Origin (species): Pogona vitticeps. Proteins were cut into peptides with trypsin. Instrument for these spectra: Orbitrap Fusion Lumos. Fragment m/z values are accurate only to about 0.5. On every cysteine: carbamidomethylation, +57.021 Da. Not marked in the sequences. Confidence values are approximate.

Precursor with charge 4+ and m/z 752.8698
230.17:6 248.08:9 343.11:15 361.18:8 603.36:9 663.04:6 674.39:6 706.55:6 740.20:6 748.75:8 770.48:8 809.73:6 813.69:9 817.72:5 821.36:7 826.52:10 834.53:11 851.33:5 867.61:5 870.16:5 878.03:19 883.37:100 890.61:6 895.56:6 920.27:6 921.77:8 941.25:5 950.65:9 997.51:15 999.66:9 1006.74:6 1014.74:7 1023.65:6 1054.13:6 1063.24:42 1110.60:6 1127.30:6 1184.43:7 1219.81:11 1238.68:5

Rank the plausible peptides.
CSIPLANKPFVYHNEQIYCAPCAKK (99%)

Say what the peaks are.
248.08 (b(2)) | 343.11 (b(3)-H2O) | 361.18 (b(3)) | 603.36 (y(5)) | 674.39 (y(6)) | 813.69 (y(20)+++) | 821.36 (b(14)++) | 834.53 (y(7)) | 883.37 (y(22)+++ or y(14)-NH3++) | 997.51 (y(8)) | 1006.74 (b(17)++) | 1014.74 (y(16)++) | 1054.13 (y(17)-H2O++) | 1063.24 (y(17)++) | 1127.30 (y(18)++) | 1219.81 (y(20)++) | 1238.68 (y(10))